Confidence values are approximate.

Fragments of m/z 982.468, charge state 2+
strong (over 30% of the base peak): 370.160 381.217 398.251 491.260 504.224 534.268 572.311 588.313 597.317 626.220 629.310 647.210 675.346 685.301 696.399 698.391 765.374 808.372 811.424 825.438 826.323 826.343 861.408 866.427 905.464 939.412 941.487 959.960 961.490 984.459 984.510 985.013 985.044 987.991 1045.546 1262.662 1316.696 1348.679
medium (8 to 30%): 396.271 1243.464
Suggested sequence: VPTDLAVEEALSLQDGC(triox)R 35%; alternatively something unlisted 65%
Identified fragments: {"626.22": "y5", "826.34": "y7", "939.41": "y8", "597.32": "b6", "696.40": "b7", "825.44": "b8"}

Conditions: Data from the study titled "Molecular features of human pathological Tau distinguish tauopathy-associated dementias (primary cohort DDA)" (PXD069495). In terms of species, the sample is from Homo sapiens. Sample details: material: cerebral cortex; clinical group: chronic traumatic encephalopathy; extract: sarkosyl-insoluble fraction. Protein digestion was performed with trypsin. Measurements were performed with timsTOF Pro as the instrument.